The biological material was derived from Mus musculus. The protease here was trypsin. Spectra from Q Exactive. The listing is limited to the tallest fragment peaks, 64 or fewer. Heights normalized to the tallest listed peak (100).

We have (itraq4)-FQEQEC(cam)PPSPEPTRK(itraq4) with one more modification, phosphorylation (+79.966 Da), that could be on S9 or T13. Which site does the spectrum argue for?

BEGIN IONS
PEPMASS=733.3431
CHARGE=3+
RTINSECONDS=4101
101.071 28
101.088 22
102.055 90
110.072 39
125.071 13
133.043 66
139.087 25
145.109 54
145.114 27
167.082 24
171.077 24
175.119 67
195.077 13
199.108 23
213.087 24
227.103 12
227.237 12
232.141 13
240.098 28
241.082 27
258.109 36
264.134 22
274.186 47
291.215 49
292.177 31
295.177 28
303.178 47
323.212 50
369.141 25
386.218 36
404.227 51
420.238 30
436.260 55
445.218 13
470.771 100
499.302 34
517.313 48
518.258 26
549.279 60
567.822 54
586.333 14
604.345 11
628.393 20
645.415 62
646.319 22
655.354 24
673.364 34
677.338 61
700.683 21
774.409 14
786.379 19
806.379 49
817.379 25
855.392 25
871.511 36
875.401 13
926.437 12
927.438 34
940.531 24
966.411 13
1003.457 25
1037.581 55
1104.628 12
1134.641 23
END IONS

Placement on S9 fits y4++ at 323.212, y6++ at 436.260 and y4 at 645.415; placement on T13 does not. site: S9 | peptide: (itraq4)-FQEQEC(cam)PPS(ph)PEPTRK(itraq4).

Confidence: 99%
Peaks accounted for: 470.771 y7-H3PO4++, 102.055 Imm-E, 133.043 Imm-C(cam), 645.415 y4, 677.338 b4, 549.279 b3, 436.260 y6++, 1037.581 y8-H3PO4, 145.109 intact tag, 567.822 y9-H3PO4++, 323.212 y4++, 806.379 b5, 291.215 y1, 274.186 y1-NH3, 871.511 y6, 292.177 b1, 420.238 b2, 101.071 Imm-Q, 940.531 y7-H3PO4, 1134.641 y9-H3PO4, 700.683 p-H3PO4+++, 628.393 y4-NH3, 966.411 b6